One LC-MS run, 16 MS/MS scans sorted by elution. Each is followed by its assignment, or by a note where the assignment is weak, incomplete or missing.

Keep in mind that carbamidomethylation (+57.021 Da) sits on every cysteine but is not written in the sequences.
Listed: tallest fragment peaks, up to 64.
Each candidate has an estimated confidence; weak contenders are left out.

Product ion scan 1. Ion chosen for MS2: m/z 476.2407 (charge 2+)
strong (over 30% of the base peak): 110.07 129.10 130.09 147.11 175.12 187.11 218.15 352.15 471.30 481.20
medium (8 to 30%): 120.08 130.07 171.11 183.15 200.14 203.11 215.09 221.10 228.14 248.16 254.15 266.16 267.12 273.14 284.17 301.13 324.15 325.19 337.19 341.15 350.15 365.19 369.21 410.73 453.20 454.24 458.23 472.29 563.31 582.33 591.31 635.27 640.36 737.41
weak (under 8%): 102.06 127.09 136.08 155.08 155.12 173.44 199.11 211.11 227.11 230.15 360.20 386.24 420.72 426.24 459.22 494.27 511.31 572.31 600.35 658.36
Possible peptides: {"[+26.0157]-MGHEPGVAK": "65%", "other": "35%"}
Ion assignments: 147.11 is y(1)+; 218.15 is y(2)+; 471.30 is y(5)+; 600.35 is y(6)+; 737.41 is y(7)+; 369.21 is y(7)++; 215.09 is b(2)+; 352.15 is b(3)+; 481.20 is b(4)+; 635.27 is b(6)+; 129.10 is y(1)-H2O+; 130.09 is y(1)-NH3+; 200.14 is y(2)-H2O+; 582.33 is y(6)-H2O+; 360.20 is y(7)-H2O++; 130.07 is a(1)+; 324.15 is a(3)+; 453.20 is a(4)+; 228.14 is internal-GVA; 254.15 is internal-PGV; 325.19 is internal-PGVA; 110.07 is Imm-H

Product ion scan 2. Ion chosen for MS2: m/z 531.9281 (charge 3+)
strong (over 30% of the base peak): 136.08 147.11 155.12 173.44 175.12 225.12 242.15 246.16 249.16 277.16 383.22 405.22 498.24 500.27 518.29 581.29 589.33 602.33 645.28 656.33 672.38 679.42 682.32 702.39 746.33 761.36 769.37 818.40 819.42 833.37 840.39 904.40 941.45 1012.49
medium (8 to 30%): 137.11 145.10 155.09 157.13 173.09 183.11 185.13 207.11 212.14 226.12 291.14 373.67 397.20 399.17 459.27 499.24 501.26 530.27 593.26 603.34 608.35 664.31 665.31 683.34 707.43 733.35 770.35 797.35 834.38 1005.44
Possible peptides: {"[+26.0157]-SKYLATASTM[+15.9949]DHAR": "90%"}
Ion assignments: 175.12 is y(1)+; 246.16 is y(2)+; 383.22 is y(3)+; 498.24 is y(4)+; 645.28 is y(5)+; 746.33 is y(6)+; 373.67 is y(6)++; 833.37 is y(7)+; 904.40 is y(8)+; 1005.44 is y(9)+; 242.15 is b(2)+; 405.22 is b(3)+; 518.29 is b(4)+; 589.33 is b(5)+; 769.37 is y(7)-CH4SO+; 840.39 is y(8)-CH4SO+; 941.45 is y(9)-CH4SO+; 225.12 is b(2)-NH3+; 672.38 is b(6)-H2O+; 136.08 is Imm-Y

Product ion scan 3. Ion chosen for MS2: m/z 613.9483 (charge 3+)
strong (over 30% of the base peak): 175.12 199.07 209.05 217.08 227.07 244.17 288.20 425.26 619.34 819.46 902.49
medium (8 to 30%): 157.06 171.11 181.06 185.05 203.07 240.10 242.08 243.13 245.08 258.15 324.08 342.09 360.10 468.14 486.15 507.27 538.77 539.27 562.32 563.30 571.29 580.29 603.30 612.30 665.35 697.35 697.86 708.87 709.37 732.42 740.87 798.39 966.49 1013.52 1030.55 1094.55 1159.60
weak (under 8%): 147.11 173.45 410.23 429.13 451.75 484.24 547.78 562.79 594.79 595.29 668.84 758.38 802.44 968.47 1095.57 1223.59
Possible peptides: {"[+42.0106]-DSDSGLEQM[+15.9949]SIGHHIR": "90%"}
Ion assignments: 175.12 is y(1)+; 288.20 is y(2)+; 425.26 is y(3)+; 562.32 is y(4)+; 619.34 is y(5)+; 732.42 is y(6)+; 819.46 is y(7)+; 410.23 is y(7)++; 966.49 is y(8)+; 1094.55 is y(9)+; 547.78 is y(9)++; 1223.59 is y(10)+; 612.30 is y(10)++; 668.84 is y(11)++; 697.35 is y(12)++; 740.87 is y(13)++; 798.39 is y(14)++; 245.08 is b(2)+; 360.10 is b(3)+; 802.44 is y(7)-NH3+; 902.49 is y(8)-CH4SO+; 1030.55 is y(9)-CH4SO+; 538.77 is y(9)-H2O++; 539.27 is y(9)-NH3++; 1159.60 is y(10)-CH4SO+; 603.30 is y(10)-H2O++; 665.35 is y(12)-CH4SO++; 708.87 is y(13)-CH4SO++; 227.07 is b(2)-H2O+; 342.09 is b(3)-H2O+; 429.13 is b(4)-H2O+; 486.15 is b(5)-H2O+; 217.08 is a(2)+; 171.11 is internal-GL; 185.05 is internal-SD-H2O; 203.07 is internal-SD; 243.13 is internal-LE; 697.86 is y(12)++ M+1; 709.37 is y(13)-CH4SO++ M+1

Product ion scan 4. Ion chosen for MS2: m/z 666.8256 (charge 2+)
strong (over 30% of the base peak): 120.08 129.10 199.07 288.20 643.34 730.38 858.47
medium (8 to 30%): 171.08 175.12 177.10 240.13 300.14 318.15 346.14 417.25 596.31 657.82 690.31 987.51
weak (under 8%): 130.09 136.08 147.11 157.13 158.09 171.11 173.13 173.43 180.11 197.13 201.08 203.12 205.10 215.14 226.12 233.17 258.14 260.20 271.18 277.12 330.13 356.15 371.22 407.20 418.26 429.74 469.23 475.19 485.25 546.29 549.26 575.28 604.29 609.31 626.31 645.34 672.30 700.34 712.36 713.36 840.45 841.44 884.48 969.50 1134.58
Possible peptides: {"[+26.0157]-DGFEKSPEELR": "90%"}
Ion assignments: 175.12 is y(1)+; 288.20 is y(2)+; 417.25 is y(3)+; 546.29 is y(4)+; 643.34 is y(5)+; 730.38 is y(6)+; 858.47 is y(7)+; 429.74 is y(7)++; 987.51 is y(8)+; 1134.58 is y(9)+; 596.31 is y(10)++; 199.07 is b(2)+; 346.14 is b(3)+; 475.19 is b(4)+; 690.31 is b(6)+; 158.09 is y(1)-NH3+; 271.18 is y(2)-NH3+; 626.31 is y(5)-NH3+; 712.36 is y(6)-H2O+; 713.36 is y(6)-NH3+; 840.45 is y(7)-H2O+; 841.44 is y(7)-NH3+; 969.50 is y(8)-H2O+; 485.25 is y(8)-H2O++; 672.30 is b(6)-H2O+; 171.08 is a(2)+; 318.15 is a(3)+; 657.82 is precursor-H2O++; 177.10 is internal-GF-CO; 205.10 is internal-GF; 240.13 is internal-EK-H2O; 258.14 is internal-EK; 469.23 is internal-PEEL; 120.08 is Imm-F

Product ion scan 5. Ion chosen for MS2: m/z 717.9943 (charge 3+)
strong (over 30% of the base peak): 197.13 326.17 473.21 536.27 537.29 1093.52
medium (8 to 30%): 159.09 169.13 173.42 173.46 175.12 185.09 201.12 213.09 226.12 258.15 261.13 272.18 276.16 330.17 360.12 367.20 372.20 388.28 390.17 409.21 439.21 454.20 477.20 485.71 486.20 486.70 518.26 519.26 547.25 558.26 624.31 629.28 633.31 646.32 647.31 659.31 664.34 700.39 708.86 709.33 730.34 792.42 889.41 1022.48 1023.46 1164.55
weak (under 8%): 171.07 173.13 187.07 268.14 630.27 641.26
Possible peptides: {"[+26.0157]-LGEM[+15.9949]WNNTAADDKQPYEK": "85%", "other": "15%"}
Ion assignments: 276.16 is y(2)+; 439.21 is y(3)+; 536.27 is y(4)+; 664.34 is y(5)+; 792.42 is y(6)+; 1022.48 is y(8)+; 1093.52 is y(9)+; 1164.55 is y(10)+; 633.31 is y(11)++; 197.13 is b(2)+; 326.17 is b(3)+; 473.21 is b(4)+; 258.15 is y(2)-H2O+; 518.26 is y(4)-H2O+; 646.32 is y(5)-H2O+; 647.31 is y(5)-NH3+; 624.31 is y(11)-H2O++; 409.21 is b(4)-CH4SO+; 709.33 is b(6)-CH4SO+; 169.13 is a(2)+; 187.07 is internal-GE; 226.12 is internal-QP; 390.17 is internal-PYE; 159.09 is Imm-W

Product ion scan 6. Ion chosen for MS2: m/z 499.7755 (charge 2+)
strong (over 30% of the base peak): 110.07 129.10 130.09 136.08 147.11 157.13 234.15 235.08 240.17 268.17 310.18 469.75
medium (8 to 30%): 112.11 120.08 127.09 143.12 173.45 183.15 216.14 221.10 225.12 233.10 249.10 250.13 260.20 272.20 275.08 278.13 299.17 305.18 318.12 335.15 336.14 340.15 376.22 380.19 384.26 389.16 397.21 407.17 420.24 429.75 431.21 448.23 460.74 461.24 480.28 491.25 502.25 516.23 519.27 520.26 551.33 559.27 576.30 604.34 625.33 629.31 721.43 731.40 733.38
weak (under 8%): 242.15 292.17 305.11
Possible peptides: {"[+26.0157]-NHGIAGLYK": "90%"}
Ion assignments: 147.11 is y(1)+; 310.18 is y(2)+; 480.28 is y(4)+; 551.33 is y(5)+; 721.43 is y(7)+; 429.75 is y(8)++; 278.13 is b(2)+; 335.15 is b(3)+; 448.23 is b(4)+; 519.27 is b(5)+; 576.30 is b(6)+; 129.10 is y(1)-H2O+; 130.09 is y(1)-NH3+; 292.17 is y(2)-H2O+; 318.12 is b(3)-NH3+; 431.21 is b(4)-NH3+; 502.25 is b(5)-NH3+; 559.27 is b(6)-NH3+; 250.13 is a(2)+; 420.24 is a(4)+; 242.15 is internal-GIA; 299.17 is internal-GIAG; 110.07 is Imm-H; 136.08 is Imm-Y

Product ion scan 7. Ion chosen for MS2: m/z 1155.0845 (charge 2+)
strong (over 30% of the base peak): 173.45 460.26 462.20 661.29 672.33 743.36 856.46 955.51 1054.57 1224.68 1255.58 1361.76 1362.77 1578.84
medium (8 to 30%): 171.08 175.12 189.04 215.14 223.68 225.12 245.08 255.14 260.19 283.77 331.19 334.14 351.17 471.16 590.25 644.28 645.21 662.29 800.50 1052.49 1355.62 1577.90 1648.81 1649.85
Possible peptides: {"[+26.0157]-SGYQQAASEHGLVVIAPDTSPR": "90%"}
Ion assignments: 175.12 is y(1)+; 460.26 is y(4)+; 672.33 is y(6)+; 743.36 is y(7)+; 856.46 is y(8)+; 955.51 is y(9)+; 1054.57 is y(10)+; 1224.68 is y(12)+; 1361.76 is y(13)+; 171.08 is b(2)+; 334.14 is b(3)+; 462.20 is b(4)+; 590.25 is b(5)+; 661.29 is b(6)+; 1255.58 is b(12)+; 255.14 is y(2)-NH3+; 1362.77 is y(13)+ M+1

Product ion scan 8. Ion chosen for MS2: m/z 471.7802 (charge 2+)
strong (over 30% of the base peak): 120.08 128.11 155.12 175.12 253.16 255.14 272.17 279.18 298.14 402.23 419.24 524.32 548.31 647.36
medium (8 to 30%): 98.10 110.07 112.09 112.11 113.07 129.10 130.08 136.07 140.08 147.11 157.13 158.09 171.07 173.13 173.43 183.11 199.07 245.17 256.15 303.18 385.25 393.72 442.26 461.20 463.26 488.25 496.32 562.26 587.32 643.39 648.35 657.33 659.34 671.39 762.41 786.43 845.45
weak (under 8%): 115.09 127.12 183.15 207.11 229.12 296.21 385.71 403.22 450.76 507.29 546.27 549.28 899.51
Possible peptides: {"[+26.0157]-LRVEFPR": "85%", "other": "15%"}
Ion assignments: 175.12 is y(1)+; 272.17 is y(2)+; 419.24 is y(3)+; 402.23 is y(6)++; 296.21 is b(2)+; 524.32 is b(4)+; 671.39 is b(5)+; 158.09 is y(1)-NH3+; 255.14 is y(2)-NH3+; 786.43 is y(6)-NH3+; 393.72 is y(6)-NH3++; 279.18 is b(2)-NH3+; 507.29 is b(4)-NH3+; 112.11 is a(1)+; 496.32 is a(4)+; 643.39 is a(5)+; 463.26 is precursor-NH3++; 229.12 is internal-VE; 112.09 is Imm-R-NH3; 120.08 is Imm-F

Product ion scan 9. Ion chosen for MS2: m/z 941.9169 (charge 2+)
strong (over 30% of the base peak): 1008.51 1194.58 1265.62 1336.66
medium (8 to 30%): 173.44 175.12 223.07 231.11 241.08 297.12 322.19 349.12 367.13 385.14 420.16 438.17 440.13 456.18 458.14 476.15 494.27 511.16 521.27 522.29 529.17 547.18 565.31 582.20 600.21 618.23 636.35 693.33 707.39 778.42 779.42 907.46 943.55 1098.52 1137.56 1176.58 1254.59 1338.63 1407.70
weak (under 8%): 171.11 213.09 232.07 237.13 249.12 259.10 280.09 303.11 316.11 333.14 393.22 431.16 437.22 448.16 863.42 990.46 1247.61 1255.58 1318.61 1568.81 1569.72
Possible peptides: {"[+42.0106]-ESGCAAAGETEAAAATAFR": "75%", "other": "25%"}
Ion assignments: 175.12 is y(1)+; 322.19 is y(2)+; 393.22 is y(3)+; 494.27 is y(4)+; 565.31 is y(5)+; 636.35 is y(6)+; 707.39 is y(7)+; 778.42 is y(8)+; 907.46 is y(9)+; 1008.51 is y(10)+; 1137.56 is y(11)+; 1194.58 is y(12)+; 1265.62 is y(13)+; 1336.66 is y(14)+; 1407.70 is y(15)+; 316.11 is b(3)+; 476.15 is b(4)+; 547.18 is b(5)+; 618.23 is b(6)+; 1176.58 is y(12)-H2O+; 1247.61 is y(13)-H2O+; 241.08 is b(2)-H2O+; 458.14 is b(4)-H2O+; 529.17 is b(5)-H2O+; 600.21 is b(6)-H2O+; 232.07 is internal-CA

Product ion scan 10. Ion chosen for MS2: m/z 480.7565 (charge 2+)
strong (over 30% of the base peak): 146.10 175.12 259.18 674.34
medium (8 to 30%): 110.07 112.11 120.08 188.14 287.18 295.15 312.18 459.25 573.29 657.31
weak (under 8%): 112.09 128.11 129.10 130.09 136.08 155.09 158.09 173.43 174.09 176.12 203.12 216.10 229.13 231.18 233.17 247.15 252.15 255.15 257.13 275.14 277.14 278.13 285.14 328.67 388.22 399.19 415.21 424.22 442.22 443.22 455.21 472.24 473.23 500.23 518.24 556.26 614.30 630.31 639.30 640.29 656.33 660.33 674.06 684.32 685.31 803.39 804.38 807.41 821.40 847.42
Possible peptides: {"[+26.0157]-LFTNFHR": "85%", "other": "15%"}
Ion assignments: 175.12 is y(1)+; 312.18 is y(2)+; 459.25 is y(3)+; 573.29 is y(4)+; 674.34 is y(5)+; 821.40 is y(6)+; 287.18 is b(2)+; 388.22 is b(3)+; 158.09 is y(1)-NH3+; 295.15 is y(2)-NH3+; 442.22 is y(3)-NH3+; 556.26 is y(4)-NH3+; 656.33 is y(5)-H2O+; 657.31 is y(5)-NH3+; 328.67 is y(5)-H2O++; 803.39 is y(6)-H2O+; 804.38 is y(6)-NH3+; 112.11 is a(1)+; 259.18 is a(2)+; 216.10 is internal-TN; 285.14 is internal-FH; 500.23 is internal-TNFH; 110.07 is Imm-H; 112.09 is Imm-R-NH3; 120.08 is Imm-F

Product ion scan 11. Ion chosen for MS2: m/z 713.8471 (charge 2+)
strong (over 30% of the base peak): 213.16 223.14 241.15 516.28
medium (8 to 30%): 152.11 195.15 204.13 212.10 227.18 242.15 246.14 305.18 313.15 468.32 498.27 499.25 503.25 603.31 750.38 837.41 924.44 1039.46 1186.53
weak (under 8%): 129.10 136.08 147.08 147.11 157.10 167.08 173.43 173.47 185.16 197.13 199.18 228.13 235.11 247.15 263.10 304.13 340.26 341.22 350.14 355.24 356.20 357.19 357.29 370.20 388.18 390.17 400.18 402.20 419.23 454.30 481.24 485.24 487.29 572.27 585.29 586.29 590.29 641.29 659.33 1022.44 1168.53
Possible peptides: {"[+26.0157]-LTFDSSFSPNTGK": "90%"}
Ion assignments: 147.11 is y(1)+; 204.13 is y(2)+; 305.18 is y(3)+; 516.28 is y(5)+; 603.31 is y(6)+; 750.38 is y(7)+; 837.41 is y(8)+; 924.44 is y(9)+; 1039.46 is y(10)+; 1186.53 is y(11)+; 241.15 is b(2)+; 503.25 is b(4)+; 129.10 is y(1)-H2O+; 402.20 is y(4)-NH3+; 498.27 is y(5)-H2O+; 499.25 is y(5)-NH3+; 586.29 is y(6)-NH3+; 1022.44 is y(10)-NH3+; 1168.53 is y(11)-H2O+; 223.14 is b(2)-H2O+; 485.24 is b(4)-H2O+; 572.27 is b(5)-H2O+; 213.16 is a(2)+; 212.10 is internal-PN; 235.11 is internal-SF; 263.10 is internal-FD; 313.15 is internal-PNT; 350.14 is internal-FDS; 400.18 is internal-SPNT

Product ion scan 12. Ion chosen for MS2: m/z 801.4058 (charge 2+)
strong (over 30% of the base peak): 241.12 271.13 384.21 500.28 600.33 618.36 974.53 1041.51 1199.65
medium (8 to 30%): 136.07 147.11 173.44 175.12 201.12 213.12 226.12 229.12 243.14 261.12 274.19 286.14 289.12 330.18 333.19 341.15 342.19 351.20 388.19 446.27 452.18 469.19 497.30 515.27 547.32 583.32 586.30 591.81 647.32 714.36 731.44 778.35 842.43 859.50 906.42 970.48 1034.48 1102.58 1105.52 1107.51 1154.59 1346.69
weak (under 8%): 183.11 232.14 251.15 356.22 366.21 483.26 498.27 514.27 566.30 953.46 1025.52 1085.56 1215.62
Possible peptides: {"[+42.0106]-LDLIAQQMM[+15.9949]PEVR": "85%", "other": "15%"}
Ion assignments: 175.12 is y(1)+; 274.19 is y(2)+; 500.28 is y(4)+; 647.32 is y(5)+; 778.35 is y(6)+; 906.42 is y(7)+; 1034.48 is y(8)+; 1105.52 is y(9)+; 271.13 is b(2)+; 384.21 is b(3)+; 497.30 is b(4)+; 483.26 is y(4)-NH3+; 583.32 is y(5)-CH4SO+; 714.36 is y(6)-CH4SO+; 970.48 is y(8)-CH4SO+; 1041.51 is y(9)-CH4SO+; 366.21 is b(3)-H2O+; 243.14 is a(2)+; 356.22 is a(3)+

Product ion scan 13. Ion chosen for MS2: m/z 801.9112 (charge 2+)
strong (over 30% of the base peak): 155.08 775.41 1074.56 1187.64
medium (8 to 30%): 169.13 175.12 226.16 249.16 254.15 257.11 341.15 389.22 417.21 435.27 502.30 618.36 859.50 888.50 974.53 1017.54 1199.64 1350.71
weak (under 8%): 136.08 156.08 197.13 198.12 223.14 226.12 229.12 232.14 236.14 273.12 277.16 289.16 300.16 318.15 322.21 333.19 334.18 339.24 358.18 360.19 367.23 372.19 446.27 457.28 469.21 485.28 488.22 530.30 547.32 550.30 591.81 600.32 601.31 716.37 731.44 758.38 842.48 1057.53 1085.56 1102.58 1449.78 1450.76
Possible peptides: {"[+42.0106]-VDFPQDQLATLTGR": "85%", "other": "15%"}
Ion assignments: 175.12 is y(1)+; 232.14 is y(2)+; 333.19 is y(3)+; 547.32 is y(5)+; 618.36 is y(6)+; 731.44 is y(7)+; 859.50 is y(8)+; 974.53 is y(9)+; 1102.58 is y(10)+; 1199.64 is y(11)+; 600.32 is y(11)++; 257.11 is b(2)+; 530.30 is y(5)-NH3+; 842.48 is y(8)-NH3+; 1085.56 is y(10)-NH3+; 591.81 is y(11)-NH3++; 229.12 is a(2)+; 341.15 is internal-PQD; 469.21 is internal-PQDQ; 488.22 is internal-DFPQ

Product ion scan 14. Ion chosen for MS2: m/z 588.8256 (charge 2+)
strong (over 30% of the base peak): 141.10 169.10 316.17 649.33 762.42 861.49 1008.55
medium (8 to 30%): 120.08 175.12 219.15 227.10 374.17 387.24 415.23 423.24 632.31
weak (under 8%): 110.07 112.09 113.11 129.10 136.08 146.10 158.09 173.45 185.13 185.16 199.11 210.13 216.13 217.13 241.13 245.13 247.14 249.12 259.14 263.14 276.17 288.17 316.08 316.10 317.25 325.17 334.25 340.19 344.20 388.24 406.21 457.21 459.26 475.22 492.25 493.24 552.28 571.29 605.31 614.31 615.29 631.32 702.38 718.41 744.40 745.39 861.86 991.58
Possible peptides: {"[+26.0157]-AAFVLPEFTR": "90%"}
Ion assignments: 175.12 is y(1)+; 276.17 is y(2)+; 423.24 is y(3)+; 552.28 is y(4)+; 649.33 is y(5)+; 325.17 is y(5)++; 762.42 is y(6)+; 861.49 is y(7)+; 1008.55 is y(8)+; 169.10 is b(2)+; 316.17 is b(3)+; 415.23 is b(4)+; 158.09 is y(1)-NH3+; 259.14 is y(2)-NH3+; 406.21 is y(3)-NH3+; 631.32 is y(5)-H2O+; 632.31 is y(5)-NH3+; 744.40 is y(6)-H2O+; 745.39 is y(6)-NH3+; 141.10 is a(2)+; 288.17 is a(3)+; 387.24 is a(4)+; 199.11 is internal-PE-CO; 219.15 is internal-FV-CO; 227.10 is internal-PE; 247.14 is internal-FV; 249.12 is internal-FT; 340.19 is internal-LPE; 374.17 is internal-PEF; 475.22 is internal-PEFT; 112.09 is Imm-R-NH3; 120.08 is Imm-F

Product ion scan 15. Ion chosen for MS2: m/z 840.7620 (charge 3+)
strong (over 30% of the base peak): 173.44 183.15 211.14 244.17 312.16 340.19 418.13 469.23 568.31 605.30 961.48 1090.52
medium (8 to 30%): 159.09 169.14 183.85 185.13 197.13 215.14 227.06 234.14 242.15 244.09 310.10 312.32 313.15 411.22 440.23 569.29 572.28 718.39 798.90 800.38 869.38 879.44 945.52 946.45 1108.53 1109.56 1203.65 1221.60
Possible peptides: {"[+26.0157]-LAEEVPVDVASYLYTGDFHQLK": "40%", "other": "60%"}
Ion assignments: 1108.53 is y(9)+; 1221.60 is y(10)+; 211.14 is b(2)+; 340.19 is b(3)+; 469.23 is b(4)+; 568.31 is b(5)+; 879.44 is b(8)+; 1090.52 is y(9)-H2O+; 183.15 is a(2)+; 569.29 is internal-PVDVAS

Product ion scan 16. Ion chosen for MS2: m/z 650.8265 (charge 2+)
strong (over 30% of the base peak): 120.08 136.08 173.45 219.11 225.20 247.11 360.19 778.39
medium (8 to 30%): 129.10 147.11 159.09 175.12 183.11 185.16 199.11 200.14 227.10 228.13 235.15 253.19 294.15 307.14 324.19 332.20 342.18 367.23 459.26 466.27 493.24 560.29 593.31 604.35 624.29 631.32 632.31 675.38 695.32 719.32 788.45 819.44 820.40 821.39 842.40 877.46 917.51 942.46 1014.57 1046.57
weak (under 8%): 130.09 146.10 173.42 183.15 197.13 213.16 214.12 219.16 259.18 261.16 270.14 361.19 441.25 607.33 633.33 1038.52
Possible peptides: {"[+42.0106]-GFLVFAGCLM[+15.9949]K": "85%", "other": "15%"}
Ion assignments: 147.11 is y(1)+; 294.15 is y(2)+; 624.29 is y(5)+; 695.32 is y(6)+; 842.40 is y(7)+; 247.11 is b(2)+; 360.19 is b(3)+; 459.26 is b(4)+; 129.10 is y(1)-H2O+; 130.09 is y(1)-NH3+; 560.29 is y(5)-CH4SO+; 631.32 is y(6)-CH4SO+; 778.39 is y(7)-CH4SO+; 877.46 is y(8)-CH4SO+; 342.18 is b(3)-H2O+; 441.25 is b(4)-H2O+; 219.11 is a(2)+; 332.20 is a(3)+; 120.08 is Imm-F

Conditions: Species sampled: Mus musculus. Tissue lysed in RIPA buffer, acetone precipitated, reduced and alkylated, separated by SDS-PAGE, each lane cut into 15 slices and digested in-gel with trypsin; nanoLC-MS/MS on Orbitrap Fusion, 30 min C18 gradient, HCD, data-dependent label-free acquisition. The protease used was trypsin. Spectra from Orbitrap Fusion, fragmentation method HCD.